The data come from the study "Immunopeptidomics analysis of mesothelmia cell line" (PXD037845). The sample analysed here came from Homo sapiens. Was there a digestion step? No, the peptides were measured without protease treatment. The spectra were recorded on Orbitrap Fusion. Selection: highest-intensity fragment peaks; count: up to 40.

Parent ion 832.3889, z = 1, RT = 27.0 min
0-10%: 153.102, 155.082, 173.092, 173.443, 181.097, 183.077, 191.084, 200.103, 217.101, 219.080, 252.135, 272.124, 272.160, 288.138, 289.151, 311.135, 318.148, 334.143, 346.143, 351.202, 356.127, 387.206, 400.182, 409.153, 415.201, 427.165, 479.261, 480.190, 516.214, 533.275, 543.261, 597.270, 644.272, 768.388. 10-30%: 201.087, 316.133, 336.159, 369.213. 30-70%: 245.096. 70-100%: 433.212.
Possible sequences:
1. AEAQPM(ox)AV - 0.99
Molecular formula: C34H57N9O13S; Calculated mass: 831.3797 Da; Error: +2.4 ppm; Matched intensity: 79%; Observed mass: 831.382 Da
What each peak is: a2+ (173.092); int M(ox)A-CO (191.084); int AQ (200.103); b2+ (201.087); int PM(ox)-CO (217.101); int M(ox)A (219.080); int PM(ox) (245.096); b3+ (272.124); y3-CH4SO+ (272.160); int PM(ox)A (316.133); y3-H2O+ (318.148); y3+ (336.159); y4-CH4SO+ (369.213); b4+ (400.182); y4-H2O+ (415.201); y4+ (433.212); b6+ (644.272); precursor-CH4SO+ (768.388)